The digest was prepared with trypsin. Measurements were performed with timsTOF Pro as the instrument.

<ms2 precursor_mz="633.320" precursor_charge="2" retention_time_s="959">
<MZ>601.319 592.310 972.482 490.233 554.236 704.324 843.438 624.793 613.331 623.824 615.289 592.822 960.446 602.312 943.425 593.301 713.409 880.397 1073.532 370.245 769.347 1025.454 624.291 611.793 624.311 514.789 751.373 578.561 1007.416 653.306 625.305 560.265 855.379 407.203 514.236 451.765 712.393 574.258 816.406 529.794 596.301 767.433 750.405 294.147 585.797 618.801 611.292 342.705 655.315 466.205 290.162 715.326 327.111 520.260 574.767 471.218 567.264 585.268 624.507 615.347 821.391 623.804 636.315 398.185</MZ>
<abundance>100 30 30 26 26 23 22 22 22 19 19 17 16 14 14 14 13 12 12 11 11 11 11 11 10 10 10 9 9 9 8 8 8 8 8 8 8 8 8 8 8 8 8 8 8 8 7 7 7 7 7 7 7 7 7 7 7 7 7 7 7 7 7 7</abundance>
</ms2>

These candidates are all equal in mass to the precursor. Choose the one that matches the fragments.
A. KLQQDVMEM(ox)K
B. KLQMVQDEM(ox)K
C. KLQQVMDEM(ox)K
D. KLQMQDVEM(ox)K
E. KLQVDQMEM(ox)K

The answer is KLQQDVMEM(ox)K, option A. Matched fragment ions of the b and y series: 9 for A, 5 for B, 5 for C, 5 for D and 7 for E.

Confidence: very strong
Peaks accounted for:
- 601.319: parent-64^2+
- 972.482: b8
- 490.233: y4-64
- 554.236: y4
- 704.324: y6-64
- 843.438: b7
- 624.793: parent-17^2+
- 613.331: b5
- 960.446: y8-64
- 1073.532: y9-64
- 370.245: b3
- 624.311: parent-18^2+
- 1007.416: y8-17
- 653.306: y5
- 560.265: b9^2+
- 712.393: b6
- 596.301: b5-17
- 294.147: y2
- 471.218: int(QQDV)